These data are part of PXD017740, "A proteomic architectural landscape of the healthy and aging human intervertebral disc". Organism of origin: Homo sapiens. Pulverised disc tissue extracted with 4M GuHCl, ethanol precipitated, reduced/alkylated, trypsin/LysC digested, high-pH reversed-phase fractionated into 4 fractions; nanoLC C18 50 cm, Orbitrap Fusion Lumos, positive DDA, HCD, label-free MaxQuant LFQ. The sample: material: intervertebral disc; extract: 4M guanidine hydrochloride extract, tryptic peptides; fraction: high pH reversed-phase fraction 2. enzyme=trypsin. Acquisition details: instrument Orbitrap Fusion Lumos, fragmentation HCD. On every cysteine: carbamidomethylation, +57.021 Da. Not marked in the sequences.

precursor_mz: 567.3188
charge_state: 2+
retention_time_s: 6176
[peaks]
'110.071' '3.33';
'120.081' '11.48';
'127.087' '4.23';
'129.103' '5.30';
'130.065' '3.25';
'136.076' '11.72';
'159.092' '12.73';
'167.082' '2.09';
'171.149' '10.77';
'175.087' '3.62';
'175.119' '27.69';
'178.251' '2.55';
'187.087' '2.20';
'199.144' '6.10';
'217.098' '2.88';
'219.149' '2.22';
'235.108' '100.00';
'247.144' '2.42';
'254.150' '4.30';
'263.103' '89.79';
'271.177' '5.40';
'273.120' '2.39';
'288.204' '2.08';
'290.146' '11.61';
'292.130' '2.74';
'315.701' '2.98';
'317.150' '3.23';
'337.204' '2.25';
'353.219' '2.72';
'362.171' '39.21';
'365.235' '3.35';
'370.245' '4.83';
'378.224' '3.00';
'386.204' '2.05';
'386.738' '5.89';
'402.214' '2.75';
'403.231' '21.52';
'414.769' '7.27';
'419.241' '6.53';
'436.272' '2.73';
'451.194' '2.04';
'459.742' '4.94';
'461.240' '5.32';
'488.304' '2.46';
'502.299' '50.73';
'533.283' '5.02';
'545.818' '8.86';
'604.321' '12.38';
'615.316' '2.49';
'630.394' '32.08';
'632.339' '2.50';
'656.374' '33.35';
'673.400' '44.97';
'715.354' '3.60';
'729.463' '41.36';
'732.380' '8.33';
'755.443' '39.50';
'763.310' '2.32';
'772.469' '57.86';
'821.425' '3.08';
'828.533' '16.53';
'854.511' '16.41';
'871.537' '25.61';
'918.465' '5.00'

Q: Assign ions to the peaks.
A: 120.081 immonium F; 171.149 internal VV-CO; 175.119 y1; 199.144 internal VV; 219.149 internal FV-CO; 235.108 a2; 247.144 internal FV; 263.103 b2; 271.177 internal VK[Carbamyl]; 273.120 y2-NH3; 290.146 y2; 337.204 y5 2+; 362.171 b3; 370.245 internal VVK[Carbamyl]; 378.224 y6-NH3 2+; 386.204 y3-NH3; 386.738 y6 2+; 403.231 y3; 436.272 y7 2+; 461.240 b4; 502.299 y4; 615.316 b5-NH3; 632.339 b5; 656.374 y5-NH3; 673.400 y5; 755.443 y6-NH3; 772.469 y6; 854.511 y7-NH3; 871.537 y7

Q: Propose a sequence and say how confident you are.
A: DFVVK[Carbamyl]VIDR, 90%

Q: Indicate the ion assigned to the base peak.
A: The ion observed at m/z 235.108 is a2. It represents the first 2 residues (DF), charge 1+, minus CO.

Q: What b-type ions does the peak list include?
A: b2, b3, b4 and b5.

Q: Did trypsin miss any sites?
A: It has none.

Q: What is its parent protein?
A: Collagen alpha-1(VI) chain (COL6A1, P12109), residues 636 to 644.